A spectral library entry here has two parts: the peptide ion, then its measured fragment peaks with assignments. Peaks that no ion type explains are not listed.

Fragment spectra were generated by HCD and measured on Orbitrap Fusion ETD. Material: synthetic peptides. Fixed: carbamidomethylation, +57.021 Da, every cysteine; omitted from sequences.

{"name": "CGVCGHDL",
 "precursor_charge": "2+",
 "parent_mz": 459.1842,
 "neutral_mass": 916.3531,
 "Mz": [110.071, 133.043, 190.064, 195.087, 218.059, 247.128, 289.132, 317.127, 336.122, 355.116, 384.187, 384.630, 393.635, 441.209, 450.178, 450.674, 454.185, 470.145, 601.238, 700.306, 757.325],
 "abundance": [453, 544, 170, 184, 708, 124, 191, 578, 168, 180, 286, 179, 407, 360, 247, 128, 123, 315, 1000, 398, 433],
 "assignment": ["H immonium", "a(1)", "a(2)", "int GH", "b(2)", "y(2)", "a(3)", "b(3)", "b(6)^2+", "int CGH", "y(3)", "b(7)-H2O^2+", "b(7)^2+", "y(4)", "parent-H2O^2+", "parent-NH3^2+", "int VCGH", "int CGHD", "y(5)", "y(6)", "y(7)"]}
Confidence: high

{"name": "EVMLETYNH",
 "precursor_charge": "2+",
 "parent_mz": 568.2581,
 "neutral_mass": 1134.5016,
 "Mz": [102.055, 104.053, 110.071, 136.075, 156.077, 201.123, 211.108, 217.137, 229.118, 243.133, 245.131, 253.092, 270.119, 342.148, 360.159, 374.174, 433.181, 534.230, 645.261, 646.250, 663.273, 758.341, 759.328, 776.357, 889.382, 907.397],
 "abundance": [65, 367, 195, 161, 301, 1000, 188, 396, 541, 132, 348, 76, 334, 359, 162, 61, 211, 583, 307, 111, 828, 66, 94, 581, 74, 543],
 "assignment": ["a(1)", "M immonium", "H immonium", "Y immonium", "y(1)", "a(2)", "b(2)-H2O", "int ML-CO", "b(2)", "int LE", "int ML", "y(2)-NH3", "y(2)", "b(3)-H2O", "b(3)", "int MLE", "y(3)", "y(4)", "y(5)-H2O", "y(5)-NH3", "y(5)", "y(6)-H2O", "y(6)-NH3", "y(6)", "y(7)-H2O", "y(7)"]}
Confidence: high

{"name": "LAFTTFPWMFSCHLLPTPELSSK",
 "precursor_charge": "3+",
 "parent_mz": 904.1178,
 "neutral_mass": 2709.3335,
 "Mz": [110.071, 120.081, 129.102, 147.113, 157.133, 185.128, 211.144, 221.128, 249.123, 321.175, 434.256, 516.282, 808.409, 858.455, 873.929, 966.964, 1015.494, 1089.028, 1139.559, 1140.075],
 "abundance": [91, 634, 159, 76, 192, 243, 82, 84, 144, 83, 87, 87, 77, 764, 191, 83, 1000, 243, 87, 118],
 "assignment": ["H immonium", "F immonium", "y(1)-H2O", "y(1)", "a(2)", "b(2)", "int LP", "int FT-CO", "int FT", "y(3)", "y(4)", "b(5)-H2O", "y(14)^2+", "y(8)", "y(15)^2+", "y(16)^2+", "y(17)^2+", "y(18)^2+", "y(19)^2+", "y(19)^2+ 13C"]}
Confidence: high

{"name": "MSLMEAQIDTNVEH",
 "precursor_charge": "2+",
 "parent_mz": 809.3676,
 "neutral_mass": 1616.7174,
 "Mz": [104.052, 110.071, 156.077, 201.070, 201.123, 219.079, 261.090, 267.109, 285.120, 314.153, 332.124, 332.164, 461.206, 498.233, 599.278, 714.302, 827.392, 938.417, 955.451, 1026.483, 1137.505, 1155.527, 1286.563],
 "abundance": [200, 204, 411, 226, 152, 300, 315, 155, 194, 1000, 144, 669, 139, 139, 341, 575, 613, 262, 260, 737, 145, 507, 318],
 "assignment": ["M immonium", "H immonium", "y(1)", "b(2)-H2O", "int SL", "b(2)", "int ME", "y(2)-H2O", "y(2)", "b(3)-H2O", "int MEA", "b(3)", "int SLME", "y(4)", "y(5)", "y(6)", "y(7)", "y(8)-NH3", "y(8)", "y(9)", "y(10)-H2O", "y(10)", "y(11)"]}
Confidence: high